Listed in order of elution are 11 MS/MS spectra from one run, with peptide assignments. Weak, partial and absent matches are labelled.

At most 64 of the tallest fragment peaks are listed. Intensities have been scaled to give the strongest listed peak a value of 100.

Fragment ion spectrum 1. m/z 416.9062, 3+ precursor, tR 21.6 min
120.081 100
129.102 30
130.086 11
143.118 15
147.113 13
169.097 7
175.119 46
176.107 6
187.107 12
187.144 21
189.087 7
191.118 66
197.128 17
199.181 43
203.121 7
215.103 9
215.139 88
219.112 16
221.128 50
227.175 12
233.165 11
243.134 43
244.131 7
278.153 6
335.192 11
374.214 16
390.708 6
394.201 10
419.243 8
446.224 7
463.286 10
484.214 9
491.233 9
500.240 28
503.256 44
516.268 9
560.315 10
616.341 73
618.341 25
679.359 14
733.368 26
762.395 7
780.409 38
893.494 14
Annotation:
129.102,y1-H2O
130.086,y1-NH3
147.113,y1
215.139,a2
243.134,b2
335.192,y3
390.708,y7++
446.224,internal-TTDK
463.286,y4
679.359,y6
762.395,y7-H2O
780.409,y7
893.494,y8
Peptide: LEIITTDKTSK
Certainty: 99%
Other candidates: none
Theoretical neutral mass: 1247.6973 Da
Explained intensity: 29%
Measured neutral mass: 1247.697 Da
Peptide ends: one end was not made by the enzyme

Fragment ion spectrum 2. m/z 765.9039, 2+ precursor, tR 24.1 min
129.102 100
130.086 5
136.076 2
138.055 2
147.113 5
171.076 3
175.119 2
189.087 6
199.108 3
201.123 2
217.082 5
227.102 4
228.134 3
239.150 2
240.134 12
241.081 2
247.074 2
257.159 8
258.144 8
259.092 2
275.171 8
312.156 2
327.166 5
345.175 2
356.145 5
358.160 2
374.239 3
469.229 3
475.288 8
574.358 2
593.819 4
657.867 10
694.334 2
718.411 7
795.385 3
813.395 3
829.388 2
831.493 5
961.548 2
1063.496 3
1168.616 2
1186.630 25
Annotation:
129.102,y1-H2O
130.086,y1-NH3
147.113,y1
189.087,a2
199.108,internal-PE-CO
201.123,internal-VT
217.082,b2
227.102,internal-PE
228.134,internal-VQ
241.081,internal-EE-H2O
257.159,y2-H2O
258.144,y2-NH3
259.092,internal-EE
275.171,y2
327.166,b3-H2O
345.175,b3
356.145,internal-PEE
374.239,y3
469.229,internal-PEEL
475.288,y4
574.358,y5
593.819,y11++
657.867,y12++
718.411,y7
795.385,b7-H2O
813.395,b7
831.493,y8
1168.616,y11-H2O
1186.630,y11
Peptide: SEKPEELGSVTVQK
Certainty: 99%
Other candidates: none
Theoretical neutral mass: 1529.7937 Da
Explained intensity: 86%
Measured neutral mass: 1529.793 Da
Peptide ends: one end was not made by the enzyme

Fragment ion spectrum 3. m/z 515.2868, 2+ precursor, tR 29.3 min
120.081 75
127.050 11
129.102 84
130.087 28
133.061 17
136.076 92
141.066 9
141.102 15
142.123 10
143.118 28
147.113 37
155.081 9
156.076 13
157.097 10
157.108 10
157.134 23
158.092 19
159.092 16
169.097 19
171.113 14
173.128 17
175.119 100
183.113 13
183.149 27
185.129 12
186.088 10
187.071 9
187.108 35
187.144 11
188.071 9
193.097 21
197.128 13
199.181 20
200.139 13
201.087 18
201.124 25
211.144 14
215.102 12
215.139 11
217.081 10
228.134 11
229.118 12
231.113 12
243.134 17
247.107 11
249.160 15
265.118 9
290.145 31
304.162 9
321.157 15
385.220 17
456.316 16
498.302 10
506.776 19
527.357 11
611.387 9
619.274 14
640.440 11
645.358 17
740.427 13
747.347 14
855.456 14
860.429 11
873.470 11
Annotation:
157.108,y1-H2O
158.092,y1-NH3
175.119,y1
290.145,y2
385.220,b3
498.302,b4
506.776,prec-NH3++
611.387,b5
645.358,y5
740.427,b6
855.456,b7
873.470,y7
Peptide: RLDLLEDR
Certainty: 99%
Other candidates: none
Theoretical neutral mass: 1028.5615 Da
Explained intensity: 21%
Measured neutral mass: 1028.559 Da
Peptide ends: one end was not made by the enzyme

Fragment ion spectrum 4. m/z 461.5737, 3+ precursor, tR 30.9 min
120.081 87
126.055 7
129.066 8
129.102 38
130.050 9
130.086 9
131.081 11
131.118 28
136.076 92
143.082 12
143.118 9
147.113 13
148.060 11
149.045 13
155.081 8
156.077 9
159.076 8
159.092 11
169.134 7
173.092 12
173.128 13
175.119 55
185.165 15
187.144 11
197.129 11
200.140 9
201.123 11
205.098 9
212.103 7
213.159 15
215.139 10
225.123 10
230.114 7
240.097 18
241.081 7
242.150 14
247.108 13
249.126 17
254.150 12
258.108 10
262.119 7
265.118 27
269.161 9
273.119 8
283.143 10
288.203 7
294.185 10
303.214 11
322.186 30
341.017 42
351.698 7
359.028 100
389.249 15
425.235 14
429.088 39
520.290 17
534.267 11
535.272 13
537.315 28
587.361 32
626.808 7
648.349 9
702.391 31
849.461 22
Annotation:
120.081,imm. F
136.076,imm. Y
175.119,y1
200.140,y3-NH3++
225.123,b2-NH3
242.150,b2
294.185,y5++
303.214,y2
351.698,y6++
425.235,y7++
587.361,y5
702.391,y6
849.461,y7
Peptide: LQEYFDGNLKR
Certainty: 99%
Other candidates: none
Theoretical neutral mass: 1381.6990 Da
Explained intensity: 33%
Measured neutral mass: 1381.699 Da
Peptide ends: one end was not made by the enzyme

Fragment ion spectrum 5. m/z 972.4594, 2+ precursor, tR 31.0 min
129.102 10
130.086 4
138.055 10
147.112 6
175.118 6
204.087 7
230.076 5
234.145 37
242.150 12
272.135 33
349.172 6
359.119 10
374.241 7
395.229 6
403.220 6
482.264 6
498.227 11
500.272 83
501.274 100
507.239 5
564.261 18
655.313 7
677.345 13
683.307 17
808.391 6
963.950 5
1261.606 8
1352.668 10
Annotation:
129.102,y1-H2O
130.086,y1-NH3
147.112,y1
234.145,y2
272.135,b2
349.172,y3
498.227,b4
507.239,y5
564.261,y6
655.313,a6
677.345,y7
683.307,b6
808.391,y8
963.950,prec-NH3++
1261.606,y13
Peptide: RDPEGQPGGELMLGGTDSK
Certainty: 99%
Other candidates: none
Theoretical neutral mass: 1942.9055 Da
Explained intensity: 41%
Measured neutral mass: 1942.904 Da
Peptide ends: one end was not made by the enzyme

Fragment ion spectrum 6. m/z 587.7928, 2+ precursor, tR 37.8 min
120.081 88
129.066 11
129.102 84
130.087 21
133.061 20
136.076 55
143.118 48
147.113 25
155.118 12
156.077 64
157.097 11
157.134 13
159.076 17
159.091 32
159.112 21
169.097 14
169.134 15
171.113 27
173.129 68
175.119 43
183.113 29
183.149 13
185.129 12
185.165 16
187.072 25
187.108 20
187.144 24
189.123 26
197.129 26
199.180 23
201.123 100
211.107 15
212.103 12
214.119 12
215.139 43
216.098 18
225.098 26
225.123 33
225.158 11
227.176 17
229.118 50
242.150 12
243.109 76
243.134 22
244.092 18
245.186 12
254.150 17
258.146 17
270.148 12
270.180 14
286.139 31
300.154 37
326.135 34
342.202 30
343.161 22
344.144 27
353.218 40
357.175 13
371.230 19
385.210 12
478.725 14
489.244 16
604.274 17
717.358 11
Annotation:
120.081,imm. F
156.077,y1
173.129,a2
183.113,b2-H2O
201.123,b2
225.098,y2-H2O
243.109,y2
478.725,y8-H2O++
489.244,y4
604.274,y5
717.358,y6
Peptide: LSQELDFVSH
Certainty: 99%
Other candidates: none
Theoretical neutral mass: 1173.5666 Da
Explained intensity: 29%
Measured neutral mass: 1173.571 Da
Peptide ends: one end was not made by the enzyme

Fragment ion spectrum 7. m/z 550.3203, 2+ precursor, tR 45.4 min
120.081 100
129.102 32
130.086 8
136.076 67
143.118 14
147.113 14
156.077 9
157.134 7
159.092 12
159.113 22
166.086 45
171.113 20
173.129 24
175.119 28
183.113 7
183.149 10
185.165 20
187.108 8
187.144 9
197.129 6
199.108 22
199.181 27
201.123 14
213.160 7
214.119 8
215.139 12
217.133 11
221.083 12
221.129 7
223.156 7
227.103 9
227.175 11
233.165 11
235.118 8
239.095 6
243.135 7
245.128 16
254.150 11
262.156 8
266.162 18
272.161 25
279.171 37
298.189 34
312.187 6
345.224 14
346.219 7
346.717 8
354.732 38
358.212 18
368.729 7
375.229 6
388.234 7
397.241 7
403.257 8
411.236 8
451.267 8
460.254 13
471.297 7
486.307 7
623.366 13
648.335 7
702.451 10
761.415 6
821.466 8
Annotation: none
Peptide: unknown
Measured neutral mass: 1098.626 Da

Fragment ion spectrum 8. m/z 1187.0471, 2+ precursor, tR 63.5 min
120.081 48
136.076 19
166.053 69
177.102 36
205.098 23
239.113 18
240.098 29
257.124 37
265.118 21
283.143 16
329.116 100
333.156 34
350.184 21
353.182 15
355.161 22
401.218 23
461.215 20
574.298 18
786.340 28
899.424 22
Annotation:
120.081,imm. F
136.076,imm. Y
166.053,y1
177.102,a2
205.098,b2
257.124,internal-QQ
265.118,y2-CH4SO
329.116,y2
333.156,b3
355.161,internal-PEQ
461.215,b4
574.298,b5
Peptide: GFQQILAGEYDHLPEQAFYM(+15.99)
Certainty: 90%
Other candidates: none
Theoretical neutral mass: 2372.0783 Da
Explained intensity: 72%
Measured neutral mass: 2372.080 Da
Peptide ends: one end was not made by the enzyme

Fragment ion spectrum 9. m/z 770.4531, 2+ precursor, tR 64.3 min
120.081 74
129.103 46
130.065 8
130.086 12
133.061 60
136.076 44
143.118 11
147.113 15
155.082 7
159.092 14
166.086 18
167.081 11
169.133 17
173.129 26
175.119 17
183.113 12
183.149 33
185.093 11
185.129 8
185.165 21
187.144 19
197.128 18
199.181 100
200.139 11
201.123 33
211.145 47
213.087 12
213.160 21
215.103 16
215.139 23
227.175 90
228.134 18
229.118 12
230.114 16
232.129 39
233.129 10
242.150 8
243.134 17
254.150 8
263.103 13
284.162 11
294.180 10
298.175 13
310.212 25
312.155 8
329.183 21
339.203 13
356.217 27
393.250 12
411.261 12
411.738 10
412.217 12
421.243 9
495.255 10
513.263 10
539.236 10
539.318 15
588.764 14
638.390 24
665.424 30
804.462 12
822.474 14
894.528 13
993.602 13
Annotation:
133.061,y1
199.181,a2
215.103,y2-NH3
227.175,b2
232.129,y2
310.212,internal-PLV
329.183,internal-VTQ
356.217,b3
411.261,internal-PLVT
539.318,internal-PLVTQ
638.390,internal-PLVTQV
665.424,b6
894.528,b8
993.602,b9
Peptide: LLEPLVTQVTTLVN
Certainty: 99%
Other candidates: none
Theoretical neutral mass: 1538.8920 Da
Explained intensity: 36%
Measured neutral mass: 1538.892 Da
Peptide ends: one end was not made by the enzyme

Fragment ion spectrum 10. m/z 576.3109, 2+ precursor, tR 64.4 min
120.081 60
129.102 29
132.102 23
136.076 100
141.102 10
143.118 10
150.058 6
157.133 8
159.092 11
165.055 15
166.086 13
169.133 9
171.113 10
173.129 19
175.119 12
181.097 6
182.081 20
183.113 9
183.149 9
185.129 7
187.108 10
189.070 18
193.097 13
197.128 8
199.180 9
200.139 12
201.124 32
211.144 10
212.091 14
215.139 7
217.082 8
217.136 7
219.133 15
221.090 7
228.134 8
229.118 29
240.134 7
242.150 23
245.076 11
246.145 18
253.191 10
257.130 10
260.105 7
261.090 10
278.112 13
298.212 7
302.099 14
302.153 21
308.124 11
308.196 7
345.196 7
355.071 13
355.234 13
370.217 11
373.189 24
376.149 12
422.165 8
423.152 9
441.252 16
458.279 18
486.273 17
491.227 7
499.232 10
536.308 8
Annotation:
132.102,y1
136.076,imm. Y
189.070,b2
228.134,y2-H2O
229.118,y2-NH3
242.150,internal-GLA
246.145,y2
298.212,internal-LAL
302.153,b3
308.124,internal-SGY
345.196,a4
355.234,internal-GLAL
373.189,b4
422.165,internal-SGYN
458.279,a5
486.273,b5
Peptide: MGLALISGYNL
Certainty: 99%
Other candidates: none
Theoretical neutral mass: 1150.6056 Da
Explained intensity: 37%
Measured neutral mass: 1150.607 Da
Peptide ends: one end was not made by the enzyme

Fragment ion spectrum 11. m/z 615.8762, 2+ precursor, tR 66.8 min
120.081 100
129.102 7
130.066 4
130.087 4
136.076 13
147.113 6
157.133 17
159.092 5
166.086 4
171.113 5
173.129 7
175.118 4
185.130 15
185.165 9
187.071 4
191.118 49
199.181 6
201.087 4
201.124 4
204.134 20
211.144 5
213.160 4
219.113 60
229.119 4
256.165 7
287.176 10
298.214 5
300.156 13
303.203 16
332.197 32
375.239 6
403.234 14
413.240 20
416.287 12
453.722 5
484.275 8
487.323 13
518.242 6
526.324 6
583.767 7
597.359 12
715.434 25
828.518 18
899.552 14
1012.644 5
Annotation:
120.081,imm. F
129.102,y1-H2O
130.087,y1-NH3
147.113,y1
157.133,internal-AL-CO
185.130,internal-AL
185.165,internal-IV-CO
191.118,a2
201.087,internal-EA
201.124,internal-VE-CO
204.134,y2
213.160,internal-IV
219.113,b2
229.119,internal-VE
256.165,internal-ALA
298.214,internal-LAI
300.156,internal-VEA
303.203,y3
332.197,b3
375.239,a4
403.234,b4
413.240,internal-AIVE
416.287,y4
487.323,y5
715.434,y7
828.518,y8
899.552,y9
1012.644,y10
Peptide: FALAIVEALVGK
Certainty: 99%
Other candidates: none
Theoretical neutral mass: 1229.7384 Da
Explained intensity: 82%
Measured neutral mass: 1229.738 Da
Peptide ends: one end was not made by the enzyme

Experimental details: The biological source of the sample is Mus musculus. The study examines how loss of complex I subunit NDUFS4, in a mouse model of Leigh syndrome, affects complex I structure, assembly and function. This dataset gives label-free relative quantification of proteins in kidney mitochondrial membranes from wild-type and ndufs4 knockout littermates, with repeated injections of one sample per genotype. Kidney mitochondrial membranes (20 µg) digested with trypsin in 0.5% deoxycholate for 48 h; deoxycholate removed by ethyl acetate extraction; nano C18 reverse-phase LC, 84 min gradient; Q Exactive Plus, HCD top-10 DDA, label-free. Recorded for this sample: material: kidney mitochondrial membranes; genotype: Ndufs4 knockout (-/-); health: Leigh syndrome model; time: age 4-5 weeks. Proteolytic enzyme: trypsin. Fragmentation used: HCD.